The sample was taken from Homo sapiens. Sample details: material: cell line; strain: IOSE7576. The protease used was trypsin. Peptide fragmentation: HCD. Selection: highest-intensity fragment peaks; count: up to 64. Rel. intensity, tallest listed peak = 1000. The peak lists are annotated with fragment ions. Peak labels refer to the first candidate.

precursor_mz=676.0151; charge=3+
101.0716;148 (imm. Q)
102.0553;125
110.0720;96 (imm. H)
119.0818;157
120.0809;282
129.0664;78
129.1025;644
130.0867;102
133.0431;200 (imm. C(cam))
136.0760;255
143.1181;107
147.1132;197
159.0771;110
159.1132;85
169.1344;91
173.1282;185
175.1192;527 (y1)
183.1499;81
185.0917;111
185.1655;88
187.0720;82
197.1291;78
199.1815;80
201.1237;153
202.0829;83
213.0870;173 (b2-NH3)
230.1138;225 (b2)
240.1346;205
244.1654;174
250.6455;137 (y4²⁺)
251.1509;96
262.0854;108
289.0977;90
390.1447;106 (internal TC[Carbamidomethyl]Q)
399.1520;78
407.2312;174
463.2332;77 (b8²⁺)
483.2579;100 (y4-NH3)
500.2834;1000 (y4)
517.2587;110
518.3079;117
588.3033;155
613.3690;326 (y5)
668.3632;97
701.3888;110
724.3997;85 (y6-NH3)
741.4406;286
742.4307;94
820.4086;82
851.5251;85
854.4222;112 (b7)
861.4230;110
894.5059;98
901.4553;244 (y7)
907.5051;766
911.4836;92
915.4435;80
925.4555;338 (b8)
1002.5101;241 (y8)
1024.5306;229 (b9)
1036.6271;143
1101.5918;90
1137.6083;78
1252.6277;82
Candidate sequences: {"TQIC[Carbamidomethyl]HTLAVTC[Carbamidomethyl]QLPIDR": "99%"}
Mods: carbamidomethylation on C4 and carbamidomethylation on C11 | Intensity explained: 39% | Neutral mass: 2025.023 Da